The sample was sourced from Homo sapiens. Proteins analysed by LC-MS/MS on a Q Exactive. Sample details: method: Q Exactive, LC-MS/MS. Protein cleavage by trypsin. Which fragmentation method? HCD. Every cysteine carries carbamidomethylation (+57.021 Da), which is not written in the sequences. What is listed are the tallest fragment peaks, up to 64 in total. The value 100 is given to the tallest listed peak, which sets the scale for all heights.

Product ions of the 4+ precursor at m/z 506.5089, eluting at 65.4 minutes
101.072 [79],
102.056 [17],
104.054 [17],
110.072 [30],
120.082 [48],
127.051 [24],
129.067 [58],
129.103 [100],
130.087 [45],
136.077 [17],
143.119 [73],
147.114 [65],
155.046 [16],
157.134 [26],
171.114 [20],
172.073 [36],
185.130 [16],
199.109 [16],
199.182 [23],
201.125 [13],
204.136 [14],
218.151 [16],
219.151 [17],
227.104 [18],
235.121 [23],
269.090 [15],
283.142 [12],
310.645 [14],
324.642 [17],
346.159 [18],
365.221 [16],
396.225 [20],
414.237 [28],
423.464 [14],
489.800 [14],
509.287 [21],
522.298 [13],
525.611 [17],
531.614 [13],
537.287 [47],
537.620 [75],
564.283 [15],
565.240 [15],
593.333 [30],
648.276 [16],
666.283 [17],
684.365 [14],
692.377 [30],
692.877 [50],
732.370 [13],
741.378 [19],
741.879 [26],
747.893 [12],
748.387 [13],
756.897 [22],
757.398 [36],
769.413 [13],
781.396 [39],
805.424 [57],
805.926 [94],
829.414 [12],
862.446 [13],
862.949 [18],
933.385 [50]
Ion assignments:
y1-18: 129.103
y13^2 M+1: 805.926
a2: 101.072
y13^3 M+1: 537.620
y1: 147.114
b2: 129.067
y13^2: 805.424
y11^2 M+1: 692.877
Imm-F: 120.082
y13^3: 537.287
y1-17: 130.087
y12^2 M+1: 757.398
y11^2: 692.377
y12^2: 756.897
y14^2 M+1: 862.949
Imm-E: 102.056
y8^2: 489.800
y14^2: 862.446
y12-17^2: 748.387
y12-18^2: 747.893
Interpretation: GAGNNPEFEETRRVFATK
Chance of being right: 0.90
Calculated monoisotopic mass: 2021.9919 Da; Precursor error: +7.2 ppm; Intensity explained: 50%; Bond coverage: 7 of 17; From protein: LIM domain-containing protein 1 (LIMD1, Q9UGP4); Protein's organism: Homo sapiens; Precursor neutral mass: 2022.006 Da; Order taken from the database: G1-A2, G3-N4, F8-E10, T11-T17